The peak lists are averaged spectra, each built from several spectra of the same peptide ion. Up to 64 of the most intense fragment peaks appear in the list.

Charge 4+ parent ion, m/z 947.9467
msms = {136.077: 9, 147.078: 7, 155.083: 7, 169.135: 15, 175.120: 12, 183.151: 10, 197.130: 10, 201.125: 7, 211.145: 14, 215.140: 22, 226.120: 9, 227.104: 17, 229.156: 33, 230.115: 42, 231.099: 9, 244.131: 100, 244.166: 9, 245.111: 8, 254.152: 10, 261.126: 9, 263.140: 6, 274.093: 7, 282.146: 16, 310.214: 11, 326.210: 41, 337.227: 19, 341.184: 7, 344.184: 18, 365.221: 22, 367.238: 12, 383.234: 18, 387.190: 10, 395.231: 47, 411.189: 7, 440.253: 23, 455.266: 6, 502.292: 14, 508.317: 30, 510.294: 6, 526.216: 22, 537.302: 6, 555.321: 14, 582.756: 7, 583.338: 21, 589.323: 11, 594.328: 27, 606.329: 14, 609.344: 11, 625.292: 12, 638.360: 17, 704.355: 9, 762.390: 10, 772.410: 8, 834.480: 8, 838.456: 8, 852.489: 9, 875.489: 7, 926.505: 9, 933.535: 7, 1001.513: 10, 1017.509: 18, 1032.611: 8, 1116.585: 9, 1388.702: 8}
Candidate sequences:
1) Q(-17.03)GLEDVSGLLELAVEAEDEETFN(+0.98)EAVAELDALEEK	90%
Order not shown by the fragments: Q1-L3, S7-A25, A27-L29, A31-K35
Fragment annotation:
254.152 a3
282.146 b3
387.190 y3-H2O
411.189 b4
526.216 b5
589.323 y5
625.292 b6
704.355 y6
1017.509 y9
1116.585 y10

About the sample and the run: The sample was prepared from Escherichia coli. The method of fragmentation was HCD.